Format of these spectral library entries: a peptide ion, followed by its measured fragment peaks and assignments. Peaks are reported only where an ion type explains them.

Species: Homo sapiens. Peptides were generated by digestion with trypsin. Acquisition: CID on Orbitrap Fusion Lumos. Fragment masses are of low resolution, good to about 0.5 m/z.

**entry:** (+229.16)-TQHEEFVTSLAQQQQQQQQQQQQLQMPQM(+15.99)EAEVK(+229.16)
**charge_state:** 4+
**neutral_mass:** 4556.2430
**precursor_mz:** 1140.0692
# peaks
1691.64  100 (b26²⁺)
1176.64  84 (y8)
1626.12  65 (b25²⁺)
1177.60  57 (y8 M+1)
589.03  54 (y8²⁺)
1562.06  37 (b24²⁺)
1441.52  29 (b22²⁺)
1057.35  29 (b16²⁺)
1313.44  28 (b20²⁺)
993.29  28 (b15²⁺)
1307.61  26 (y9)
1505.54  26 (b23²⁺)
1377.49  26 (b21²⁺)
1249.42  25 (b19²⁺)
1185.36  25 (b18²⁺)
865.18  23 (b13²⁺)
737.13  20 (b11²⁺)
1308.67  20 (y9 M+1)
475.35  19 (y2)
604.44  18 (y3)
675.45  18 (y4)
376.31  18 (y1)
654.35  17 (y9²⁺)
Probability: 99%

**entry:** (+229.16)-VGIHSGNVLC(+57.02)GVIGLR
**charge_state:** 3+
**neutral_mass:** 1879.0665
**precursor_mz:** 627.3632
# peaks
497.59  100 (b8²⁺)
554.06  36 (b9²⁺)
774.38  35 (y7)
887.48  30 (y8)
447.68  24 (b7²⁺)
614.40  17 (y6)
499.23  11 (b3)
712.32  10 (b12²⁺)
458.27  9 (y4)
318.98  8 (b4²⁺)
550.74  8 (y10²⁺)
345.24  8 (y3)
797.35  8 (b14²⁺)
Probability: 99%